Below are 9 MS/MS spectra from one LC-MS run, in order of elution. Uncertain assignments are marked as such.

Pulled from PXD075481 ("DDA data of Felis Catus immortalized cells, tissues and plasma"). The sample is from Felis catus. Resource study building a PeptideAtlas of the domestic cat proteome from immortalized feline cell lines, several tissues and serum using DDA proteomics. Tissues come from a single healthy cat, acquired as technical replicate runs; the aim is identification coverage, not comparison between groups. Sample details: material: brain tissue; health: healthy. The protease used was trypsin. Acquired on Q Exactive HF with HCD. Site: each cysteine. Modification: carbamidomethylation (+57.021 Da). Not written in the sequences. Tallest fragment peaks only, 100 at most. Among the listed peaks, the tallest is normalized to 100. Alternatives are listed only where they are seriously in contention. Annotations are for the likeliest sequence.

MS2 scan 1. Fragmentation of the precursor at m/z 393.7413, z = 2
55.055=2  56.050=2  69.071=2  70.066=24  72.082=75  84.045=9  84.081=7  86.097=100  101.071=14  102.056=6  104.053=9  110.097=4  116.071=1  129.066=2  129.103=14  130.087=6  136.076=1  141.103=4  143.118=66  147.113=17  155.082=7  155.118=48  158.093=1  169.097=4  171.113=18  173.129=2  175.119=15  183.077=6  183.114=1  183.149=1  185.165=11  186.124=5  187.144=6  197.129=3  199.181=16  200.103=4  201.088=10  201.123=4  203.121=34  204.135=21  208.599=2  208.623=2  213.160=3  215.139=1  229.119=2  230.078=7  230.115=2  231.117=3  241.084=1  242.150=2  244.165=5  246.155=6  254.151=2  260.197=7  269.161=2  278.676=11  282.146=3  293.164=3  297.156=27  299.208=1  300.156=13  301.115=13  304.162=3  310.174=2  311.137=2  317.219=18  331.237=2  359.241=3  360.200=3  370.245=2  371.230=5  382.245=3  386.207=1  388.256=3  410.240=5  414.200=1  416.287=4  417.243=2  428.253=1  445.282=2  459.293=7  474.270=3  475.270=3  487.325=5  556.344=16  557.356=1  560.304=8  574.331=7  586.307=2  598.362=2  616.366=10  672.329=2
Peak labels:
147.113  y1
204.135  y2
317.219  y3
416.287  y4
487.325  y5
244.165  y5(2+)
616.366  y6
171.113  b2
300.156  b3
129.103  y1-H2O
130.087  y1-NH3
186.124  y2-H2O
299.208  y3-H2O
598.362  y6-H2O
282.146  b3-H2O
143.118  a2
183.077  int. EA-H2O
185.165  int. VL-CO
201.088  int. EA
201.123  int. VE-CO
213.160  int. VL
229.119  int. VE
72.082  immonium V
84.045  immonium E-H2O
84.081  immonium K-NH3
86.097  immonium L/I
102.056  immonium E
Possible peptides:
1. AVEAVLGK	99%
Molecular formula: C35H63N9O11
Bond coverage: 6 of 7

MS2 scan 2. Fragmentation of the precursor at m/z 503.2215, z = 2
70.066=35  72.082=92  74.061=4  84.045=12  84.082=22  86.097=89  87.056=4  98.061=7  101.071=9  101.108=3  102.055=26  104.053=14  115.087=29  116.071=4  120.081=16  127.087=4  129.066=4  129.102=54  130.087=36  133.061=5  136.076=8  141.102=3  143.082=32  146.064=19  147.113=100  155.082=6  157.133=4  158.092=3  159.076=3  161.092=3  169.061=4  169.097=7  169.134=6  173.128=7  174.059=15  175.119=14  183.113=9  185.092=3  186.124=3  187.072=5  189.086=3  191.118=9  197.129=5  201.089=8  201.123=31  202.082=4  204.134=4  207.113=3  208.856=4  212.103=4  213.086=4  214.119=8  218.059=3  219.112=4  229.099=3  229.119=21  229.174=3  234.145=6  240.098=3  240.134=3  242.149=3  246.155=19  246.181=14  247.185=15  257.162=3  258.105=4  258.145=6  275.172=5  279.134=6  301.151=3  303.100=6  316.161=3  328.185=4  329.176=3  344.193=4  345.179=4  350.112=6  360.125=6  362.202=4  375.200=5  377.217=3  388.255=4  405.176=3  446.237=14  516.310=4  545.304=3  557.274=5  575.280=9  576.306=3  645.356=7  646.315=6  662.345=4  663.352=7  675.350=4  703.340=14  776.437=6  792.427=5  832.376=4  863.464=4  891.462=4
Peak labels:
175.119  y1
246.155  y2
375.200  y3
446.237  y4
575.280  y5
646.315  y6
703.340  y7
832.376  y8
174.059  b1
303.100  b2
360.125  b3
158.092  y1-NH3
557.274  y5-H2O
279.134  y5-H2O(2+)
146.064  a1
84.045  immonium E-H2O
102.055  immonium E
104.053  immonium M
Possible peptides:
1. [+42.0106]-MEGAEAEAR	90%
Molecular formula: C39H64N12O17S
Bond coverage: 8 of 8

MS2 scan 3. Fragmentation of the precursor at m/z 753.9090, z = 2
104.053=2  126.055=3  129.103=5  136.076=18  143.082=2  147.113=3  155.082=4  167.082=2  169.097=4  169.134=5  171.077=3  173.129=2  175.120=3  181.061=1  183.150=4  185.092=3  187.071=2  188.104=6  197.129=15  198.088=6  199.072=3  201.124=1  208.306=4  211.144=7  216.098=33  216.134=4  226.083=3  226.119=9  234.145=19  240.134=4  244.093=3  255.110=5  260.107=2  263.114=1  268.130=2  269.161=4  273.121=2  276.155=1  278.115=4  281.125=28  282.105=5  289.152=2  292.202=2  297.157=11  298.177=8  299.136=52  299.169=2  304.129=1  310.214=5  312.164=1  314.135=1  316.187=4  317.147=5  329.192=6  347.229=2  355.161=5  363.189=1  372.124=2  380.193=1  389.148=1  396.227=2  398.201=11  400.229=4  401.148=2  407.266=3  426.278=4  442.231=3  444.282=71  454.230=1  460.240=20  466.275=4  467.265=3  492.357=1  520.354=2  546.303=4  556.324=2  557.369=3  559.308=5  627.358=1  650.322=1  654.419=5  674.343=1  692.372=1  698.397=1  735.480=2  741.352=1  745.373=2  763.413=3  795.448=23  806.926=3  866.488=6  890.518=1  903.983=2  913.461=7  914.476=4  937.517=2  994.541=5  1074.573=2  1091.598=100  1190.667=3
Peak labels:
175.120  y1
329.192  y3
400.229  y4
556.324  y6
627.358  y7
698.397  y8
795.448  y9
866.488  y10
937.517  y11
994.541  y12
1091.598  y13
546.303  y13(2+)
1190.667  y14
216.098  b2
317.147  b3
312.164  y3-NH3
1074.573  y13-NH3
198.088  b2-H2O
199.072  b2-NH3
299.136  b3-H2O
398.201  b4-H2O
188.104  a2
289.152  a3
143.082  int. AA
155.082  int. PG
169.097  int. AP
169.134  int. VP-CO
173.129  int. TV-CO
197.129  int. VP
201.124  int. TV
226.119  int. PGA
240.134  int. AAP
297.157  int. PGAA
298.177  int. TVP
396.227  int. PAAGV
467.265  int. PAAGVA
Possible peptides:
1. NTTVPGAAPAAGVAPGR	99%
Molecular formula: C64H107N21O21
Bond coverage: 13 of 16
Probable co-eluting peptide: EGYNEPAADVPSEK, 2+, precursor 753.35. Ions: y1 147.113, b2 187.071, y2 276.155, y3 363.189, y4 460.240, y5 559.308, y7 745.373, y9 913.461

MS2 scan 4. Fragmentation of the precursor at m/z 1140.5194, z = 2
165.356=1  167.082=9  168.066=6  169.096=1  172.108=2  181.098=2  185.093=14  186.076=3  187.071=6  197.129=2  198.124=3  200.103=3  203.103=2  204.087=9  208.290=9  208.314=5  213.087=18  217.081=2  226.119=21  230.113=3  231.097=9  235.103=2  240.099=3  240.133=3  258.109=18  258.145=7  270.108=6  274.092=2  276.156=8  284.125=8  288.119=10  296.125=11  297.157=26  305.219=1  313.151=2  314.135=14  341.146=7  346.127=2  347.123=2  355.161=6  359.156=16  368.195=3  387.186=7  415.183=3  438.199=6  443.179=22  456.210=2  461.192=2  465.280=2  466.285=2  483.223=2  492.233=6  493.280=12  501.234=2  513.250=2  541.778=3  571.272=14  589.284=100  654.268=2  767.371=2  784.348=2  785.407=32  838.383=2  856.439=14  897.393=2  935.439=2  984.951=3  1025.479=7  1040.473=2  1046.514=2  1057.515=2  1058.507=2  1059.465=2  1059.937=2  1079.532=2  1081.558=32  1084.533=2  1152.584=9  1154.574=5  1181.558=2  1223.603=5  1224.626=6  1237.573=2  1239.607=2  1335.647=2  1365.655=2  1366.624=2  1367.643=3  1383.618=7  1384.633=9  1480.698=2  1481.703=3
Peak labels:
276.156  y2
492.233  y4
589.284  y5
785.407  y7
856.439  y8
1081.558  y10
1152.584  y11
1223.603  y12
187.071  b2
258.145  y2-H2O
387.186  y3-H2O
571.272  y5-H2O
240.133  int. AAP
258.109  int. DAA
270.108  int. EGT-H2O
284.125  int. PDA
288.119  int. EGT
296.125  int. TPD-H2O
297.157  int. APQ
314.135  int. TPD
341.146  int. TEQ-H2O
346.127  int. SEE
355.161  int. PDAA
359.156  int. TEQ
368.195  int. QAAP
443.179  int. PSEE
456.210  int. PDAAT
493.280  int. PQAPV
Possible peptides:
1. GEGTPDAATEQAAPQAPVPSEEK	70%
2. GETGPDAATEQAAPQAPVPSEEK	15%

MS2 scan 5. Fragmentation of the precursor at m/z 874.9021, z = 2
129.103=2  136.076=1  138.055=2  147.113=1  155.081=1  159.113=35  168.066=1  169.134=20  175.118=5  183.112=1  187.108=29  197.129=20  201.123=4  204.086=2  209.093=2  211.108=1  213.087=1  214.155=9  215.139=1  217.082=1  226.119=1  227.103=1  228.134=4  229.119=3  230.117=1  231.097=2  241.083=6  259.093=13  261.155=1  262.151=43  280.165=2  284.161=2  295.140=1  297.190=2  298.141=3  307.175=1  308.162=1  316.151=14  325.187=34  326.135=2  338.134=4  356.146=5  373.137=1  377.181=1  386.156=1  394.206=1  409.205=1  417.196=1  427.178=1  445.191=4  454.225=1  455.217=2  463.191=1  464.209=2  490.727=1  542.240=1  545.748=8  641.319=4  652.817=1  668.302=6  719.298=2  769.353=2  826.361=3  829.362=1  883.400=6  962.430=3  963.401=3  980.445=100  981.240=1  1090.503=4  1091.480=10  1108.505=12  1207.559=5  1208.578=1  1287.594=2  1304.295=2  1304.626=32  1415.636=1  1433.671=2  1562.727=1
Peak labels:
175.118  y1
262.151  y2
377.181  y3
464.209  y4
668.302  y6
769.353  y7
826.361  y8
883.400  y9
980.445  y10
490.727  y10(2+)
1108.505  y11
1207.559  y12
1304.626  y13
652.817  y13(2+)
1433.671  y14
1562.727  y15
187.108  b2
316.151  b3
445.191  b4
542.240  b5
641.319  b6
962.430  y10-H2O
963.401  y10-NH3
1090.503  y11-H2O
1091.480  y11-NH3
545.748  y11-H2O(2+)
1287.594  y13-NH3
1415.636  y14-H2O
298.141  b3-H2O
427.178  b4-H2O
159.113  a2
417.196  a4
155.081  int. PG
169.134  int. PV-CO
197.129  int. PV
201.123  int. VE-CO
209.093  int. EP-H2O
211.108  int. VE-H2O
226.119  int. QP
227.103  int. EP
228.134  int. VQ
229.119  int. VE
231.097  int. EE-CO
241.083  int. EE-H2O
259.093  int. EE
325.187  int. PVQ
338.134  int. EEP-H2O
356.146  int. EEP
455.217  int. VEEP
Possible peptides:
1. SVEEPVQPGGTGFSDSR	99%
Molecular formula: C73H113N21O29
Bond coverage: 14 of 16

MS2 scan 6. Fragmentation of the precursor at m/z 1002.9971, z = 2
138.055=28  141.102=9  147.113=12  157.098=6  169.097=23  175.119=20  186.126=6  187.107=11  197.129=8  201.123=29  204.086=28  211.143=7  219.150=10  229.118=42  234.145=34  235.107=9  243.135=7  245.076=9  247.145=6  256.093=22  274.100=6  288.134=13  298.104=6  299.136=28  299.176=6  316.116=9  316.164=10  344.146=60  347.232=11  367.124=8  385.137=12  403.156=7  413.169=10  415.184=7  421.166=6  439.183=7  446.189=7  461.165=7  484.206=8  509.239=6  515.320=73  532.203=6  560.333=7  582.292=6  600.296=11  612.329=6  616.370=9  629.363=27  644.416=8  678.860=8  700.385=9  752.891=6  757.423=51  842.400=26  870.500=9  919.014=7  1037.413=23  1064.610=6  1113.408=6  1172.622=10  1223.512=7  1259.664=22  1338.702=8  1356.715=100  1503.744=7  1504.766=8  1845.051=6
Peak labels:
147.113  y1
234.145  y2
347.232  y3
515.320  y5
629.363  y6
757.423  y8
870.500  y9
1172.622  y13
1259.664  y14
1356.715  y15
678.860  y15(2+)
229.118  b2
344.146  b3
415.184  b4
1338.702  y15-H2O
484.206  b5-H2O
201.123  a2
141.102  int. PA-CO
169.097  int. PA
235.107  int. SF
245.076  int. ED
298.104  int. EDA-H2O
299.136  int. PSGG
316.116  int. EDA
Possible peptides:
1. VEDASFPSGGSTIGANPALSK	99%
Molecular formula: C86H137N23O32
Bond coverage: 13 of 20

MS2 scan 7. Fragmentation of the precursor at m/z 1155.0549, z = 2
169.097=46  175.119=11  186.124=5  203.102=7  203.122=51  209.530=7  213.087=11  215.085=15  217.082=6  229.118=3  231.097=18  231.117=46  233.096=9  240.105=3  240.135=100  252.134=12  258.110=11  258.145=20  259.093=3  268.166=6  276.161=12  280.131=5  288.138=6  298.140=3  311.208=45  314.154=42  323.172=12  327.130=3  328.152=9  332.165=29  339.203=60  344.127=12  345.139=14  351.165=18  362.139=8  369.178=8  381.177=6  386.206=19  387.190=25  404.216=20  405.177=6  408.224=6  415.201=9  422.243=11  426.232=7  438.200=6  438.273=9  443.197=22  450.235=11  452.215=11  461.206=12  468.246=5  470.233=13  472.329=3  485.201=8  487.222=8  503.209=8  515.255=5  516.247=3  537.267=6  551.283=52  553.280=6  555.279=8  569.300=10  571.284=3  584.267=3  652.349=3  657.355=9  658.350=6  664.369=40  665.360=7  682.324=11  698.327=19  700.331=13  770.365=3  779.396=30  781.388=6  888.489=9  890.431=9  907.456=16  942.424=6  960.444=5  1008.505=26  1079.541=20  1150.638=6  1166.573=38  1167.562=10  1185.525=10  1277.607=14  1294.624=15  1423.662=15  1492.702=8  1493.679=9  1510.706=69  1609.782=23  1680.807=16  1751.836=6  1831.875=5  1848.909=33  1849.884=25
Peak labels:
404.216  y3
551.283  y4
664.369  y5
779.396  y6
907.456  y7
1008.505  y8
1079.541  y9
1166.573  y10
1294.624  y11
1423.662  y12
1510.706  y13
1609.782  y14
1680.807  y15
1751.836  y16
1848.909  y17
231.117  b2
332.165  b3
461.206  b4
700.331  b7
258.145  y2-H2O
386.206  y3-H2O
387.190  y3-NH3
890.431  y7-NH3
1277.607  y11-NH3
1492.702  y13-H2O
1493.679  y13-NH3
1831.875  y17-NH3
314.154  b3-H2O
443.197  b4-H2O
682.324  b7-H2O
781.388  b8-H2O
203.122  a2
169.097  int. PA
203.102  int. TE-CO
213.087  int. TE-H2O
215.085  int. MT-H2O
217.082  int. SE
229.118  int. DL
231.097  int. TE
233.096  int. MT
240.135  int. PAA
258.110  int. EQ
280.131  int. EPA-H2O
298.140  int. EPA
327.130  int. SEQ-H2O
328.152  int. TEP
339.203  int. PAAV
344.127  int. MTE-H2O
345.139  int. SEQ
362.139  int. MTE
369.178  int. EPAA
405.177  int. FQE
555.279  int. PAAVSE
Possible peptides:
1. VMTEPAAVSEQSATQDLFQEK	99%
Molecular formula: C98H157N25O37S
Bond coverage: 17 of 20

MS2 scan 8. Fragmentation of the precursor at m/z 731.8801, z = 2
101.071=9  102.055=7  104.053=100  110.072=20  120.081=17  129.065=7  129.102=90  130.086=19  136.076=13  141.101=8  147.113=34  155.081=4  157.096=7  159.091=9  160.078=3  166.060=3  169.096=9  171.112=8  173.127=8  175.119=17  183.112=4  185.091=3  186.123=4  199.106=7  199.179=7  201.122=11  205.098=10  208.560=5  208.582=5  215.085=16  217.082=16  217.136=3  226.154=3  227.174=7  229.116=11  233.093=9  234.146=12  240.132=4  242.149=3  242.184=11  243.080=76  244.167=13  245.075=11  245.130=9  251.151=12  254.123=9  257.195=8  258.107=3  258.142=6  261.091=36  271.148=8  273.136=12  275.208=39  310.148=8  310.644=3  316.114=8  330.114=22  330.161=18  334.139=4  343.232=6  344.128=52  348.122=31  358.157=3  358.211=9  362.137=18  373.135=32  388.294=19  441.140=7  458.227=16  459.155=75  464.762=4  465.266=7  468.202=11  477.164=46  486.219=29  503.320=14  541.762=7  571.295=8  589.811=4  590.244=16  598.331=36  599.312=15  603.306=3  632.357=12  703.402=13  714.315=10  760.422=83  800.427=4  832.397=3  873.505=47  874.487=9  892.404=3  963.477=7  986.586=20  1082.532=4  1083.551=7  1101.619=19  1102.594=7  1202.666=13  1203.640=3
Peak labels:
147.113  y1
275.208  y2
388.294  y3
503.320  y4
632.357  y5
703.402  y6
760.422  y7
873.505  y8
986.586  y9
1101.619  y10
1202.666  y11
261.091  b2
362.137  b3
477.164  b4
590.244  b5
129.102  y1-H2O
130.086  y1-NH3
243.080  b2-H2O
344.128  b3-H2O
459.155  b4-H2O
102.055  a1
233.093  a2
334.139  a3
101.071  int. GA-CO
129.065  int. GA
171.112  int. LG
199.179  int. LL-CO
201.122  int. DL-CO
217.082  int. TD
227.174  int. LL
229.116  int. DL
242.149  int. LGA
245.075  int. ED
258.107  int. GAE
316.114  int. AED
330.114  int. MTD-H2O
348.122  int. MTD
373.135  int. GAED
104.053  immonium M
Possible peptides:
1. [+42.0106]-SMTDLLGAEDIKK	99%
Molecular formula: C62H107N15O23S
Bond coverage: 11 of 12

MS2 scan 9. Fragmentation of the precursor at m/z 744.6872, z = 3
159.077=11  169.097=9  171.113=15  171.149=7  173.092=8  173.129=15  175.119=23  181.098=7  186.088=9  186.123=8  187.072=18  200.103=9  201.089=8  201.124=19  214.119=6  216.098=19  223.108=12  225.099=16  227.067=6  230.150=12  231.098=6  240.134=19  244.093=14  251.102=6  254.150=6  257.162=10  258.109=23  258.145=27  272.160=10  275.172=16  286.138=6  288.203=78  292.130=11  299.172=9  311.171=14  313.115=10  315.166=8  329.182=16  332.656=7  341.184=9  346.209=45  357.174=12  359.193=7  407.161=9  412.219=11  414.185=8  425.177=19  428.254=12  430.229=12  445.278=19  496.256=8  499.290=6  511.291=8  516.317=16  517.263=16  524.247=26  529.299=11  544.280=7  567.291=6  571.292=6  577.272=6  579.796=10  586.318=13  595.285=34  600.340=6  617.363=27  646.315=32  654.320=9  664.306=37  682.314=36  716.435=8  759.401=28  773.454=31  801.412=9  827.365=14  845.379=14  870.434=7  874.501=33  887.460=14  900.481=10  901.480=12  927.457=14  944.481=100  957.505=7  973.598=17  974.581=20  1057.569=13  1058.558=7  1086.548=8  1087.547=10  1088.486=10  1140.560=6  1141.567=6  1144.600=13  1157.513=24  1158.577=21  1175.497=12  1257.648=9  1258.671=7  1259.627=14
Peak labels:
175.119  y1
288.203  y2
646.315  y5
759.401  y6
887.460  y7
944.481  y8
1057.569  y9
1144.600  y10
1259.627  y11
225.099  b2
425.177  b4
524.247  b5
595.285  b6
682.314  b7
845.379  b8
1175.497  b11
870.434  y7-NH3
927.457  y8-NH3
577.272  b6-H2O
664.306  b7-H2O
332.656  b7-H2O(2+)
827.365  b8-H2O
414.185  b8-H2O(2+)
567.291  a6
654.320  a7
240.134  int. VAS-H2O
258.145  int. VAS
299.172  int. IGQ
Possible peptides:
1. HSAEVASYQDSIGQLENDLR	99%
Molecular formula: C93H146N28O36
Bond coverage: 15 of 19
Probable co-eluting peptide: TKEQVTNVGEAVVTGVTAVAQK, 3+, precursor 743.74. Ions: b2 230.150, y2 275.172, y3 346.209, b3 359.193, y4 445.278, y5 516.317, b5 586.318, y6 617.363, y7 716.435, y8 773.454, b7 801.412, y9 874.501, b8 900.481, b9 957.505, b10 1086.548